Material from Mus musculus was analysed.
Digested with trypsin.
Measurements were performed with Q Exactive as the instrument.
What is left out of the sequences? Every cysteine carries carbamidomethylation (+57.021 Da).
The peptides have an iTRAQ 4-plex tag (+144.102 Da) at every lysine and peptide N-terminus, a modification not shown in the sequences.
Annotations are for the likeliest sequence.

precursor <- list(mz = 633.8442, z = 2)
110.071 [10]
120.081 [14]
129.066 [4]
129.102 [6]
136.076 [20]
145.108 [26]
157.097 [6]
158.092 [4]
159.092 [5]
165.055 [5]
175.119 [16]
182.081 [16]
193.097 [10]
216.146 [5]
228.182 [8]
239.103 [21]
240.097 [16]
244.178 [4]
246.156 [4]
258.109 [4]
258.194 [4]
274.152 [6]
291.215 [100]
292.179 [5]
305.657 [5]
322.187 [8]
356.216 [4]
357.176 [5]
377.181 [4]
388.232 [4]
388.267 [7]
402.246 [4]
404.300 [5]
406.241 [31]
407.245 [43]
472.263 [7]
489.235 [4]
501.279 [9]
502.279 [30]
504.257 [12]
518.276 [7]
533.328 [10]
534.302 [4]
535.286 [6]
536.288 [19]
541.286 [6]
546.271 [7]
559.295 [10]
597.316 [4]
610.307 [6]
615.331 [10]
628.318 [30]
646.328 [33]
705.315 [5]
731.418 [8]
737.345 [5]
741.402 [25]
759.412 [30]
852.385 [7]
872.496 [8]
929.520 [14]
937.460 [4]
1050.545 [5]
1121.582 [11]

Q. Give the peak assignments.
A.
136.076 imm(Y)
145.108 intact tag
182.081 y1
239.103 y2
244.178 b1
377.181 y4-H2O
472.263 b3
541.286 b4-H2O
559.295 b4
628.318 b5-H2O
646.328 b5
731.418 a6
741.402 b6-H2O
759.412 b6
872.496 b7
929.520 b8

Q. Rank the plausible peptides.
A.
1. VNNSSLIGVGY | 0.99

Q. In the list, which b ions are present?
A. b1, b3, b4, b5, b6, b7 and b8.